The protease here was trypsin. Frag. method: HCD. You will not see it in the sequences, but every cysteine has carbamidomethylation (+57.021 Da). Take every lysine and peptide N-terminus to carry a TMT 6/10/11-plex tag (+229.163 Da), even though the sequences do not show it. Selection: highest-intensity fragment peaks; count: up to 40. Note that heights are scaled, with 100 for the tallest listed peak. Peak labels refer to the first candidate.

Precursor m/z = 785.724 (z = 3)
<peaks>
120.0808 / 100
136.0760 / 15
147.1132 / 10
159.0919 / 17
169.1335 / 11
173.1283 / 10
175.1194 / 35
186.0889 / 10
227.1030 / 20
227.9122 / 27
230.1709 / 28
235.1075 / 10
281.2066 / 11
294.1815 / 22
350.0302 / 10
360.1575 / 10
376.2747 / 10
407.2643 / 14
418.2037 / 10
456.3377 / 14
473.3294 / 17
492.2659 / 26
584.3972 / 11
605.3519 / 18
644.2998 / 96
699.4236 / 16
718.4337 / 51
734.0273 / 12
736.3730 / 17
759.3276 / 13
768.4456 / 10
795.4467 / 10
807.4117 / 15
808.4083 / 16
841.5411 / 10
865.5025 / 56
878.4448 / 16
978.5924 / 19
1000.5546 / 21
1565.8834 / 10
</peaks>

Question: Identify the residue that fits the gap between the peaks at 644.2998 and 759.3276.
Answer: Gap of 115.0278 observed, consistent with residue mass 115.0269 for aspartate (D).

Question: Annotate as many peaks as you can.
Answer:
ion	m/z
y1	175.1194
y3	418.2037
y5	644.2998
y6	759.3276
b2	492.2659
b3	605.3519
b4	718.4337
b5	865.5025
b6	978.5924
int. PE	227.1030
int. MLD	360.1575
imm. F	120.0808
tag ion	230.1709

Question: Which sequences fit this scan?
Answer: FDLLFIMLDQMDPEQDR (confidence 0.99)

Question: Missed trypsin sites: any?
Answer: None present.

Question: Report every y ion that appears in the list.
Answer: y1, y3, y5 and y6.

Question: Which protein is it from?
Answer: DNA replication licensing factor MCM3 (MCM3, P25205), residues 479 to 495.